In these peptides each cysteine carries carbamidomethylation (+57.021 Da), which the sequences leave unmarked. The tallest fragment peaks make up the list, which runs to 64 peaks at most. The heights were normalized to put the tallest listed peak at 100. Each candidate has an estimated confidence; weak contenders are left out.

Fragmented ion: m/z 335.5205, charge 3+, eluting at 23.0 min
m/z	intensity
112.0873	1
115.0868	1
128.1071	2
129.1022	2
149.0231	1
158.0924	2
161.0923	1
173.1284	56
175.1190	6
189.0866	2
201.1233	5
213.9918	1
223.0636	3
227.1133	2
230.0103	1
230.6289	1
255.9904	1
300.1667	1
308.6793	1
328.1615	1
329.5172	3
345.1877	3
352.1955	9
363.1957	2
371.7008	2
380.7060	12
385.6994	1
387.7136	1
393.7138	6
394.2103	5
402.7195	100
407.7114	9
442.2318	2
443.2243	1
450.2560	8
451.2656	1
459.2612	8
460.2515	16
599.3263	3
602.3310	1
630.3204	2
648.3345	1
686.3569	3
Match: SLTSRPSTR - secure, 99%
Modifications: none
Elemental formula: C40H73N15O15
Theoretical neutral mass: 1003.5411 Da
Mass error: -1.4 ppm
Intensity explained: 83%
Cleavages seen: 7 of 8
Stretches of unproven order: S7-T8
Assigned peaks: 112.0873 is immonium R-NH3, 158.0924 is y1-NH3, 161.0923 is TS-CO internal, 173.1284 is a2, 175.1190 is y1, 189.0866 is TS internal, 201.1233 is b2, 230.6289 is y4++, 300.1667 is y5-NH3++, 308.6793 is y5++, 329.5172 is precursor-H2O+++, 345.1877 is y3-H2O, 352.1955 is y6++, 363.1957 is y3, 393.7138 is y7-H2O++, 394.2103 is y7-NH3++, 402.7195 is y7++, 443.2243 is y4-NH3, 450.2560 is y8-H2O++, 459.2612 is y8++, 460.2515 is y4, 599.3263 is y5-NH3, 686.3569 is y6-NH3

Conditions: The analysed material came from Homo sapiens. Protease used: trypsin. Fragmentation = HCD.